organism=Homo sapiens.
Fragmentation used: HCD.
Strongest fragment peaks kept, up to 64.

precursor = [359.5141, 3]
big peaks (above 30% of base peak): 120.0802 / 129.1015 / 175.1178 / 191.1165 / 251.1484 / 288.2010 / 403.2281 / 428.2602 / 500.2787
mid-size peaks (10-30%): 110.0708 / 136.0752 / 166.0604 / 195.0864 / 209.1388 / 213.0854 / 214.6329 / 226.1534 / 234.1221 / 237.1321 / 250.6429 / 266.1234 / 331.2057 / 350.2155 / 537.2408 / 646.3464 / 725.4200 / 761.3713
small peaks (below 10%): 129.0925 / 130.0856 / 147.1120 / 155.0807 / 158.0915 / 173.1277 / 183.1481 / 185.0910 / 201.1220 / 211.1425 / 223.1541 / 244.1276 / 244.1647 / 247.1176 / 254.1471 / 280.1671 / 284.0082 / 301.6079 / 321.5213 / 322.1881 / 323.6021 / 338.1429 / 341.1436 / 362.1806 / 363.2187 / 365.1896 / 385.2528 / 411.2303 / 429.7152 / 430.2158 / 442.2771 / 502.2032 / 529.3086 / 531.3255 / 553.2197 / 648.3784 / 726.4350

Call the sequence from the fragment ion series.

Precursor m/z 359.5141, charge 3+, neutral mass 1075.520 Da.

For the y series, read from the C-terminus and start from water plus a proton (19.018):
y1 175.1178: +156.1000 = R
y2 288.2010: +113.0832 = L/I
y3 403.2281: +115.0271 = D
y4 531.3255: +128.0974 = K
y5 646.3464: +115.0209 = D
y6 761.3713: +115.0249 = D
Last y ion to whole peptide (MH+): 315.16 = an unassigned stretch

Sequence with mass gaps: (315.16 Da)DDKDLR. Each L may be isoleucine.

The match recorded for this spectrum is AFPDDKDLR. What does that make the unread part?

AFP accounts for the 315.16 gap (calc. 315.158).
Its calculated mass is 1075.530 Da, and the precursor gives 1075.520.

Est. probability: 0.99
Annotated peaks:
175.1178,y1+
288.2010,y2+
403.2281,y3+
531.3255,y4+
646.3464,y5+
761.3713,y6+
429.7152,y7++
158.0915,y1-NH3+
191.1165,a2+
120.0802,imm. F
430.2158,y7++ isotope